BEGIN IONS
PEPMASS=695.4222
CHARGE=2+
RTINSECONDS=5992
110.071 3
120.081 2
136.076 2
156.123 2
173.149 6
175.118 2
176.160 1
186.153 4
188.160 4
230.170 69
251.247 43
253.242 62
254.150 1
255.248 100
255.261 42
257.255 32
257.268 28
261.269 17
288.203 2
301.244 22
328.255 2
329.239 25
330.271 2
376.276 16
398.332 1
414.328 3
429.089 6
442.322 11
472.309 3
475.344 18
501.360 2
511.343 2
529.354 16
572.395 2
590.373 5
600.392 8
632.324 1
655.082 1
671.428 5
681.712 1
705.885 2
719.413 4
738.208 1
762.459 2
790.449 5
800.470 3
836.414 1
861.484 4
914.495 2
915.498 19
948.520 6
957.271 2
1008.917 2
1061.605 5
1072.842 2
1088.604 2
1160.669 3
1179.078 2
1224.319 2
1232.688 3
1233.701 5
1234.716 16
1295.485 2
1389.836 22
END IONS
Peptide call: [TMT6plex]-VLSAAEDVK[TMT6plex] (confidence 0.99)
PTMs: a TMT 6/10/11-plex tag on the N-terminus and a TMT 6/10/11-plex tag on K9
Molecular formula: C56[13C]8H110N12[15N]2O19
Calculated monoisotopic mass: 1388.8281 Da
Precursor error: +1.3 ppm
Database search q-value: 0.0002
Neutral mass: 1388.830 Da
Stretches of unproven order: none
Annotation: 376.28 [y1]; 475.34 [y2]; 590.37 [y3]; 719.41 [y4]; 790.45 [y5]; 861.48 [y6]; 948.52 [y7]; 1061.61 [y8]; 329.24 [b1]; 442.32 [b2]; 529.35 [b3]; 600.39 [b4]; 671.43 [b5]; 800.47 [b6]; 915.50 [b7]; 511.34 [b3-18]; 301.24 [a1]; 414.33 [a2]; 501.36 [a3]; 572.40 [a4]; 1389.84 [precursor]; 230.17 [intact tag]

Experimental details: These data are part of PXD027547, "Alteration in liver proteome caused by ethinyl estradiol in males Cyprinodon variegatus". Source organism: Cyprinodon variegatus. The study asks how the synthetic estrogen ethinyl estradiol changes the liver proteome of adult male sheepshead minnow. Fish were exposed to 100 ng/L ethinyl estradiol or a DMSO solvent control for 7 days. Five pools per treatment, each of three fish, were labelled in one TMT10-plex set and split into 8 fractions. Sample details: run type: fraction series; material: liver; sex: male; TMT mix: 5 ethinyl estradiol 100 ng/L pools and 5 solvent control (DMSO) pools; time: 7 days exposure. Protease for the digest: trypsin. Analysis was carried out on LTQ Orbitrap Elite.